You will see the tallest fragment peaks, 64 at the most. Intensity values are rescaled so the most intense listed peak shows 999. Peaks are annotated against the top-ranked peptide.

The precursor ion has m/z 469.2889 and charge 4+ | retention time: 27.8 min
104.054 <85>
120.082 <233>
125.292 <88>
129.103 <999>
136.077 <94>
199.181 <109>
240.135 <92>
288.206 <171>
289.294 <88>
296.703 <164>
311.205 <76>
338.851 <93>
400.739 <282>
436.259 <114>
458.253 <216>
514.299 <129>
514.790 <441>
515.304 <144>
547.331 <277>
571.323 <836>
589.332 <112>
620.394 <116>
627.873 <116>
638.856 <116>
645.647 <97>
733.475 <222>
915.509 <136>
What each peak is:
* 288.206 = y2 +IR
* 514.299 = y4 +PE
* 571.323 = y5 +G
* 400.739 = y7^2+ +TK
* 458.253 = y8^2+ +D
* 514.790 = y9^2+ +L
* 627.873 = y11^2+ +LI
* 436.259 = b4
* 620.394 = b6 +LA
* 733.475 = b7 +L
Best hit: IGKHLALILDTKGPEIR
Match probability: 99%
Molecular formula: C85H148N24O23
Cleavages seen: 9 of 16
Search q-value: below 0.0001
From protein: Pyruvate kinase (DEACI_2592, A0A8S0WZE6)
Position in protein: 57-73

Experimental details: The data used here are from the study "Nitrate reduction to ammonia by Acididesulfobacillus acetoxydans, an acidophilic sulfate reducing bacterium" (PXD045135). The biological material was derived from Acididesulfobacillus acetoxydans. Experimental condition: strain: DSM 29876; material: cells; medium: anoxic basal medium with glycerol and yeast extract; time: mid-exponential phase; treatment: sulfate as electron acceptor (20 mM sulfate). Protease for the digest: trypsin. Setup: Orbitrap Exploris 480, HCD.